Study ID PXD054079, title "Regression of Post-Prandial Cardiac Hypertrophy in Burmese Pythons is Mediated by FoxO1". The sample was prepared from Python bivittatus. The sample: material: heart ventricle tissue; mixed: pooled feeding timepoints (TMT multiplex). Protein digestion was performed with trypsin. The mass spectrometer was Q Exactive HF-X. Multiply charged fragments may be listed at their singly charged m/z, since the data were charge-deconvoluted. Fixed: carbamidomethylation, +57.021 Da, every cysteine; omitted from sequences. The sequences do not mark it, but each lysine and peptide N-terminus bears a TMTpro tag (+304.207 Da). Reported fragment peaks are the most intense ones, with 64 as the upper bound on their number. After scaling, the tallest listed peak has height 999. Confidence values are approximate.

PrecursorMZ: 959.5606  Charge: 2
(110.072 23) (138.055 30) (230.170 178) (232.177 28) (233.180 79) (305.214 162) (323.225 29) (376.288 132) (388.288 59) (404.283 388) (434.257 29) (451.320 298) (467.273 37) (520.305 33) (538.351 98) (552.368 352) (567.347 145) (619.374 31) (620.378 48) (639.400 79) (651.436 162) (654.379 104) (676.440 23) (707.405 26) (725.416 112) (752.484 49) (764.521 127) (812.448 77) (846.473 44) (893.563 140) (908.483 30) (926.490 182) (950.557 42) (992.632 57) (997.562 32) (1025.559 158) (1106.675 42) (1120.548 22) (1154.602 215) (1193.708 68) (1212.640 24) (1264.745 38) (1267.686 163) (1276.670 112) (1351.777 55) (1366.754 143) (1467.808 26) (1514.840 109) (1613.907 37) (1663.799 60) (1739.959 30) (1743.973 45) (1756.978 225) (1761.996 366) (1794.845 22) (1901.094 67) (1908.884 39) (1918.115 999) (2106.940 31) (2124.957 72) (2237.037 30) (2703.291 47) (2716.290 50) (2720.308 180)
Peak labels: 451.32 y1 +K, 552.37 y2 +T, 651.44 y3 +V, 764.52 y4 +L, 893.56 y5 +E, 992.63 y6 +V, 1106.68 y7 +N, 1193.71 y8 +S, 1264.75 y9 +A, 1351.78 y10 +S, 1514.84 y11 +Y, 404.28 b1 +V, 567.35 b2 +Y, 654.38 b3 +S, 725.42 b4 +A, 812.45 b5 +S, 926.49 b6 +N, 1025.56 b7 +V, 1154.60 b8 +E, 1267.69 b9 +L, 1366.75 b10 +V, 1467.81 b11 +T, 707.41 b4-H2O, 908.48 b6-H2O, 376.29 a1, 997.56 a7, 950.56 p-H2O^2+, 1918.12 p, 305.21 whole tag
Match: VYSASNVELVTK - 99%
PTMs: only the fixed ones
Chemical formula: C74[13C]14H146N16[15N]4O26
Precursor mass error: -0.1 ppm
Intensity explained: 66%
Protein: Ankyrin repeat domain-containing protein 13D (ANKRD13D, A0A9F3QTE8)
Protein positions: 267-278
Neutral mass: 1917.107 Da
Order taken from the database: none